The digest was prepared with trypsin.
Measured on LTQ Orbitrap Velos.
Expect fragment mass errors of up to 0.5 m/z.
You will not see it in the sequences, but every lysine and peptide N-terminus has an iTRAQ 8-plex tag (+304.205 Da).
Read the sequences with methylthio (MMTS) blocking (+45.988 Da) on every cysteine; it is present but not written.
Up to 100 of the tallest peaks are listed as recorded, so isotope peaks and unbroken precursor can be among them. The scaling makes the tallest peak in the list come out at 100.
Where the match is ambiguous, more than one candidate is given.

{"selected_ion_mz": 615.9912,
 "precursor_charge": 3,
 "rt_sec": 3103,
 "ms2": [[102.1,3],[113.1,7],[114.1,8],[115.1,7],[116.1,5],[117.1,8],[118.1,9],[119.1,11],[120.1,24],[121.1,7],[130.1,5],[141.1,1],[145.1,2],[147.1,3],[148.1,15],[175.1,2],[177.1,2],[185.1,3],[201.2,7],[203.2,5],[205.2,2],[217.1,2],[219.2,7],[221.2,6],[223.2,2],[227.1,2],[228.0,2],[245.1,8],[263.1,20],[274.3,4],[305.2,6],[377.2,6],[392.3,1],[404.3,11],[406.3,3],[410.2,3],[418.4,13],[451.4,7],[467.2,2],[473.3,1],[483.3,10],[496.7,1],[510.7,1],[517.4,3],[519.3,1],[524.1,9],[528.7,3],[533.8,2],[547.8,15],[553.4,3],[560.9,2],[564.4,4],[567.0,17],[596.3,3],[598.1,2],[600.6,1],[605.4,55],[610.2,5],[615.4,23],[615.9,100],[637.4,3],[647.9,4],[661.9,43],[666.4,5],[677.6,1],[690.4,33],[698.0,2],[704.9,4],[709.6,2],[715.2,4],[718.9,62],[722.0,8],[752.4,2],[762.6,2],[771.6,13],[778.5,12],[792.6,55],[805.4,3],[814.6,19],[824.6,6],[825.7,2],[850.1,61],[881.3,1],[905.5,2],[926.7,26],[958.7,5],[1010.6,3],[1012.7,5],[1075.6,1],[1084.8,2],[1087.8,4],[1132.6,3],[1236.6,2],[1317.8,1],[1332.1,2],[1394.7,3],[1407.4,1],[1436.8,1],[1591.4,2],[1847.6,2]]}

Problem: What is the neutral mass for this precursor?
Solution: Multiplying (m/z − 1.00728) by 3 gives a neutral mass of 1844.952 Da.

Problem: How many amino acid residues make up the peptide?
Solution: Length: 11 residues.

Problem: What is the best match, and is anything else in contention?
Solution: VKEEDLGGFDE
Chance of being right: 0.99
Competing matches: nothing close

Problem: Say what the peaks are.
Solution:
- y1-H2O+, 130.1
- y1+, 148.1
- y2-H2O+, 245.1
- y2+, 263.1
- y3-H2O+, 392.3
- b1+, 404.3
- y3+, 410.2
- y4+, 467.2
- b3++, 483.3
- y5+, 524.1
- b4++, 547.8
- b5++, 605.4
- parent-H2O+++, 610.2
- y6+, 637.4
- b6++, 661.9
- b7++, 690.4
- b8++, 718.9
- y10++, 722.0
- y7+, 752.4
- b9++, 792.6
- b10++, 850.1
- y8+, 881.3
- b8+, 1436.8

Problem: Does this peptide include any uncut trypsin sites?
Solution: The sequence shows 1: after K2.

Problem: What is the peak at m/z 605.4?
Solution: You are looking at b5++ at m/z 605.4, which corresponds to the first 5 residues (VKEED), charge 2+.